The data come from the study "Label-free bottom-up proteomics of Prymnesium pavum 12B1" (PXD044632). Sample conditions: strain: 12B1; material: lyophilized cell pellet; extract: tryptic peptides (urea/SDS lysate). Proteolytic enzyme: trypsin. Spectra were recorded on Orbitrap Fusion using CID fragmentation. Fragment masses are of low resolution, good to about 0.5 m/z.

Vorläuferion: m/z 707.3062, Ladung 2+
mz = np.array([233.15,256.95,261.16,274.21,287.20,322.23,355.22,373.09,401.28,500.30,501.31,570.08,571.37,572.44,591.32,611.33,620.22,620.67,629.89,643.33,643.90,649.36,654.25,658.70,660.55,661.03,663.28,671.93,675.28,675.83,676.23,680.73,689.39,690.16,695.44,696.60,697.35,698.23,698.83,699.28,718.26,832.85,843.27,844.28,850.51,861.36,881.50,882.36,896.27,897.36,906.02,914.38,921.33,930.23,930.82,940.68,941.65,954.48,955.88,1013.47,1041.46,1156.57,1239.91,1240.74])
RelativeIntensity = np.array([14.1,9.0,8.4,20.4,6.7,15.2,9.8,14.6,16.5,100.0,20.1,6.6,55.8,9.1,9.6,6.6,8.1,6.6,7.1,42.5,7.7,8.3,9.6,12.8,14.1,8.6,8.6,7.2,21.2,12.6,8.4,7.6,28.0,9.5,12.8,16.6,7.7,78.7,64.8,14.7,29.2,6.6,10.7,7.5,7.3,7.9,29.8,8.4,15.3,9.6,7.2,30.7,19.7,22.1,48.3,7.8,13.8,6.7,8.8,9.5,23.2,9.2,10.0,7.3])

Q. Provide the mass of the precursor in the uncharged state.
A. The calculation (m/z − 1.00728) × 2 returns 1412.598 Da.

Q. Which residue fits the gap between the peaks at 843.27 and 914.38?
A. Subtraction gives 71.11, which matches the residue mass of alanine (A) (71.04).

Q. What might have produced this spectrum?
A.
1. VGTDC(+57.02)YM(+15.99)APEVR	99%

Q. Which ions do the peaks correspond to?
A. y_4+ = 500.30 | precursor-H2O++ = 698.23 | y_5+ = 571.37 | b_8+ = 914.38 | y_7+ = 881.50 | y_6+ = 718.26 | y_8+ = 1041.46 | y_2+ = 274.21 | y_4+ isotope = 501.31 | b_8-H2O+ = 896.27 | b_4+ = 373.09 | b_7+ = 843.27 | b_4-H2O+ = 355.22 | b_8-H2O+ isotope = 897.36 | y_9+ = 1156.57 | y_5+ isotope = 572.44 | y_7+ isotope = 882.36

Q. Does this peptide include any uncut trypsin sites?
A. Zero missed sites.